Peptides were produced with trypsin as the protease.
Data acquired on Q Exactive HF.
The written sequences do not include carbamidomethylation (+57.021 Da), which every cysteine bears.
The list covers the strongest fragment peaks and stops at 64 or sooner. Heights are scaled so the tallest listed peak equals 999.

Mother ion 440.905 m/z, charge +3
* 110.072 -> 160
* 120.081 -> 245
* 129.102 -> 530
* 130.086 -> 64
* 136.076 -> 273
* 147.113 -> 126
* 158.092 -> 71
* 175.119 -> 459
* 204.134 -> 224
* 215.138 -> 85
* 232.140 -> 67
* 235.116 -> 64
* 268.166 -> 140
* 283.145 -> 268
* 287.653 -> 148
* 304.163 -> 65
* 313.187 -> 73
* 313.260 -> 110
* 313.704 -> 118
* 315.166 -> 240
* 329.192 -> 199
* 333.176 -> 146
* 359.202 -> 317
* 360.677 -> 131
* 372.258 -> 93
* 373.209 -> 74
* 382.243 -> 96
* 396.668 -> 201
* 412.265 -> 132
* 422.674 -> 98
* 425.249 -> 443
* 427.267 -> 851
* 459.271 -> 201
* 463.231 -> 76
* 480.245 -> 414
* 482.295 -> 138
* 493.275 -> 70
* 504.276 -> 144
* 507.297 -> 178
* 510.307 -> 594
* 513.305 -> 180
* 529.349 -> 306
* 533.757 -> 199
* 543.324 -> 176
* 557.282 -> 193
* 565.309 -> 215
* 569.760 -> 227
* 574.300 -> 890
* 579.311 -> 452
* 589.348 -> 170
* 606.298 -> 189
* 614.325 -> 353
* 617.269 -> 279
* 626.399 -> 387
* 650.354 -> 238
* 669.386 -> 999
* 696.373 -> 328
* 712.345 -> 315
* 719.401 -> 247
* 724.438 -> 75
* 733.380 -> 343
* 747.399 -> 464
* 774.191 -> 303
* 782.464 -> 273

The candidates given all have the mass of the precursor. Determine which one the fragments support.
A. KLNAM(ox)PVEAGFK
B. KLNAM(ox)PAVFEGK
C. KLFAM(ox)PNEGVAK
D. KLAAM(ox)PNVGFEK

B. b and y ions with a match: 6 for A, 10 for B, 2 for C and 3 for D.

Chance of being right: 99%
Fragment matches:
imm(F) 120.081
y1-H2O 129.102
y1-NH3 130.086
y1 147.113
y2 204.134
internal PAV 268.166
b5^2+ 287.653
y3-H2O 315.166
y3 333.176
b4 427.267
y4 480.245
b5-NH3 557.282
b5 574.300
y5 579.311
y6 650.354
y7 747.399